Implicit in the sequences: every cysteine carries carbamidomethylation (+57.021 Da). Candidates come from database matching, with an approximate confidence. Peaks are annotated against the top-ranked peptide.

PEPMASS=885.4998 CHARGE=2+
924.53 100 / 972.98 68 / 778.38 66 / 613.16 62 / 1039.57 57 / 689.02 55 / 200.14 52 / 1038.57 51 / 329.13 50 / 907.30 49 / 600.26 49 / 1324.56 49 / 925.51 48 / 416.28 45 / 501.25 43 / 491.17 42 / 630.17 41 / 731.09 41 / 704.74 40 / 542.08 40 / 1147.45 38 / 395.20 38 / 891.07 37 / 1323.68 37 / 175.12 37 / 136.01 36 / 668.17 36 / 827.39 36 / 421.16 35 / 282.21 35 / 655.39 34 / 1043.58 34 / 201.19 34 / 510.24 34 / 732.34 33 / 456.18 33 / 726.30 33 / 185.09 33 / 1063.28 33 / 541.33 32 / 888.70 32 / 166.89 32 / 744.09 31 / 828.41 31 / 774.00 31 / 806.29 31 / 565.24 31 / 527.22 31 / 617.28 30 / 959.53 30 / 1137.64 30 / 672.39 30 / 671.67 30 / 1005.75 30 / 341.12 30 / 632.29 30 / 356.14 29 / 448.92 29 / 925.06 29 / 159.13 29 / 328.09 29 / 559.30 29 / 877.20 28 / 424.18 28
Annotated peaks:
- y1 +R, 175.12
- y3 +IQ, 416.28
- y5 +AI, 600.26
- y7 +QV, 827.39
- y8 +P, 924.53
- y9 +N, 1038.57
- y10 +V, 1137.64
- y12 +GE, 1323.68
- b7, 732.34
- a2, 185.09
- p-NH3²⁺, 877.20
Best candidate: VLSFGEVNPQVAIIQR [99%]
Modifications: none | Chemical formula: C80H132N22O23 | Calculated mass: 1768.9836 Da | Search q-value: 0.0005 | Species: Trichodesmium erythraeum | Observed mass: 1768.985 Da

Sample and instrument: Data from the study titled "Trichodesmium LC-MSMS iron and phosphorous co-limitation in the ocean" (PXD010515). Sample source (organism): Trichodesmium erythraeum IMS101. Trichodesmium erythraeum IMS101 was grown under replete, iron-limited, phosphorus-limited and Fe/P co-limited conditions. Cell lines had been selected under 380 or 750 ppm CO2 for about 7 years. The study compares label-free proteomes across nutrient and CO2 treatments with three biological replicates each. Conditions of this sample: strain: IMS101. The peptides result from digestion with trypsin. Recorded on Orbitrap Fusion. The fragment scans are low resolution (about ±0.5 m/z).